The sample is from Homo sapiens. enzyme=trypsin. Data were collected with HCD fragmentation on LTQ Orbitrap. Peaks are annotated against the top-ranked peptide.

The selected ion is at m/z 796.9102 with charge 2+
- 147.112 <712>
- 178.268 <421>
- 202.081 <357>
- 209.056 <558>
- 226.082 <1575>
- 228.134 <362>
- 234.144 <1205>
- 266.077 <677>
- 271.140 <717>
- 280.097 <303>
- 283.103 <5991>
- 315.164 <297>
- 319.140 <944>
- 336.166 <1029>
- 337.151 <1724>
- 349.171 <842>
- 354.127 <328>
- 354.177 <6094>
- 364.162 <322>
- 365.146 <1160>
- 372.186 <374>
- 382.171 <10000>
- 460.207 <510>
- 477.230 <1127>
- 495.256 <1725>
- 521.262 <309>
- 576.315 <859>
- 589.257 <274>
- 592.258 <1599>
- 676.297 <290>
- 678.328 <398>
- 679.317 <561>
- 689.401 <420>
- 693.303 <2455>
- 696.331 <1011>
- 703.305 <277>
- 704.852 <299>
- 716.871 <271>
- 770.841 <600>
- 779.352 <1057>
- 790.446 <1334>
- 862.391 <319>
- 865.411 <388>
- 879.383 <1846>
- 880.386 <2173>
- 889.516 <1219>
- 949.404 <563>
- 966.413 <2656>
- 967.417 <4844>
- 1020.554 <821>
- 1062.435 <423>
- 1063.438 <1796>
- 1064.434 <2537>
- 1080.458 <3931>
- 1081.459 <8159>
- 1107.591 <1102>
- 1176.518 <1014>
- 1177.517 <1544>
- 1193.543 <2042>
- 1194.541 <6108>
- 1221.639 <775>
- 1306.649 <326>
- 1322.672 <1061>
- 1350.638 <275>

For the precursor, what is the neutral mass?
Result 1591.806 Da; calc: (m/z − 1.00728) × 2.

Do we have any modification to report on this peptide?
Yes. Modification entry: carbamidomethylation on C12.

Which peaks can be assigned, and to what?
[(147.11, "y1"), (271.14, "b3"), (354.18, "b4-18"), (372.19, "b4"), (576.32, "y5"), (689.40, "y6"), (716.87, "y13-18^2"), (790.45, "y7"), (889.52, "y8"), (1020.55, "y9"), (1107.59, "y10"), (1221.64, "y11"), (1322.67, "y12")]

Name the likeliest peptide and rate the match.
AAQTNSMVTLGC(+57.02)LVK (prob. 99%)

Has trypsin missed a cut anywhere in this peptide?
None present.